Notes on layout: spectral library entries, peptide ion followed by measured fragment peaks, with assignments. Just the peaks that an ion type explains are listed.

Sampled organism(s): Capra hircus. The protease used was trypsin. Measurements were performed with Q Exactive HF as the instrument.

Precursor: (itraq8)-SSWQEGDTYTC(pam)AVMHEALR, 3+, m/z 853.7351
110.071 | 31 (H immonium)
136.076 | 100 (Y immonium)
159.091 | 27 (W immonium)
175.119 | 23 (y1)
305.209 | 67 (whole tag)
392.243 | 23 (b1)
479.273 | 39 (b2)
488.281 | 24 (y4)
625.338 | 30 (y5)
665.350 | 23 (b3)
756.381 | 37 (y6)
793.409 | 38 (b4)
855.455 | 30 (y7)
926.489 | 32 (y8)
1094.494 | 29 (b7)
1100.531 | 31 (y9)
1201.576 | 26 (y10)
Conf.: 0.90

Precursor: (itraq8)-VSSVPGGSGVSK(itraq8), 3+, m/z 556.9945
127.087 | 24 (int. PG-CO)
155.082 | 42 (int. PG)
212.103 | 32 (int. PGG)
404.276 | 69 (b1)
451.315 | 47 (y1)
473.296 | 16 (b2-H2O)
491.311 | 18 (b2)
538.345 | 100 (y2)
560.331 | 73 (b3-H2O)
578.339 | 77 (b3)
649.415 | 25 (a4)
659.400 | 36 (b4-H2O)
677.411 | 48 (b4)
694.435 | 15 (y4)
895.507 | 14 (y7)
Conf.: 0.99

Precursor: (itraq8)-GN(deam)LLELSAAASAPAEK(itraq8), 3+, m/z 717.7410
102.055 | 29 (E immonium)
159.076 | 13 (int. SA)
169.097 | 26 (int. AP)
305.210 | 14 (whole tag)
362.229 | 11 (b1)
374.728 | 17 (y4 2+)
451.314 | 42 (y1)
477.258 | 44 (b2)
580.356 | 21 (y2)
590.341 | 66 (b3)
651.394 | 21 (y3)
703.426 | 67 (b4)
748.448 | 87 (y4)
832.467 | 100 (b5)
906.511 | 10 (y6)
945.549 | 22 (b6)
1014.569 | 28 (b7-H2O)
Conf.: 0.99

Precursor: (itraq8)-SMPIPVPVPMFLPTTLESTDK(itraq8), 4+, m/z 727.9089
294.179 | 14 (int. PVP)
376.169 | 77 (int. PMF)
392.242 | 30 (b1)
451.315 | 43 (y1)
505.269 | 16 (b2-H2O)
523.284 | 100 (b2)
566.340 | 25 (y2)
620.335 | 21 (b3)
705.425 | 22 (a4)
733.420 | 90 (b4)
754.423 | 24 (y4)
883.466 | 21 (y5)
929.538 | 23 (b6)
1295.682 | 30 (y9)
Conf.: 0.99